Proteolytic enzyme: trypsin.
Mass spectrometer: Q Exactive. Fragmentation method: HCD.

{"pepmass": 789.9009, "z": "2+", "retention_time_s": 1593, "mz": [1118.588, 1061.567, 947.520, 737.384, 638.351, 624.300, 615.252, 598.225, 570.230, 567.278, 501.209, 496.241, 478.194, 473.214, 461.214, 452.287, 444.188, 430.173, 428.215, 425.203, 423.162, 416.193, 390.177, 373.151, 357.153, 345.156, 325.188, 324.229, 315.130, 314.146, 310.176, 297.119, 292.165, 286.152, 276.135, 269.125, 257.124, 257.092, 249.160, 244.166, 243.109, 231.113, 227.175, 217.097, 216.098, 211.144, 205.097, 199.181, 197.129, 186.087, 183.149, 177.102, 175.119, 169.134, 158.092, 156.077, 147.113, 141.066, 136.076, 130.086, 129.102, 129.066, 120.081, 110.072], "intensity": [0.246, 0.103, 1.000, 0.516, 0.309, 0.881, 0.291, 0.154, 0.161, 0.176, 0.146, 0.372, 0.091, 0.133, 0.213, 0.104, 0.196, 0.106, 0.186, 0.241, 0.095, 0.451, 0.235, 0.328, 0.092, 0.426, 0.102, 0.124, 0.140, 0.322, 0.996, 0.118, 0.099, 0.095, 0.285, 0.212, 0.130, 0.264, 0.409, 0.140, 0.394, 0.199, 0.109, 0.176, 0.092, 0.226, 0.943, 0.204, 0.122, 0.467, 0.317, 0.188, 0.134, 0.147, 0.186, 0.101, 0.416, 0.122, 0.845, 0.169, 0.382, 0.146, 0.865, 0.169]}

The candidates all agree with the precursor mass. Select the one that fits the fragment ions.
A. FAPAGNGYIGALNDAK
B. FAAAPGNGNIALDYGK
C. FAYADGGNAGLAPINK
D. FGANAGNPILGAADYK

D, sequence FGANAGNPILGAADYK.

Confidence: 0.99
Assignments:
* 147.113 = y1
* 310.176 = y2
* 425.203 = y3
* 496.241 = y4
* 567.278 = y5
* 624.300 = y6
* 737.384 = y7
* 947.520 = y9
* 1061.567 = y10
* 1118.588 = y11
* 205.097 = b2
* 276.135 = b3
* 390.177 = b4
* 461.214 = b5
* 129.102 = y1-H2O
* 130.086 = y1-NH3
* 292.165 = y2-H2O
* 373.151 = b4-NH3
* 444.188 = b5-NH3
* 501.209 = b6-NH3
* 615.252 = b7-NH3
* 177.102 = a2
* 129.066 = internal-GA
* 158.092 = internal-AN-CO
* 183.149 = internal-PI-CO
* 186.087 = internal-AN
* 199.181 = internal-IL-CO
* 211.144 = internal-PI
* 227.175 = internal-IL
* 243.109 = internal-GAN
* 257.124 = internal-ANA
* 269.125 = internal-GNP
* 314.146 = internal-GANA
* 315.130 = internal-GAAD
* 324.229 = internal-PIL
* 325.188 = internal-NPI
* 357.153 = internal-NAGN
* 452.287 = internal-PILGA
* 120.081 = immonium F
* 136.076 = immonium Y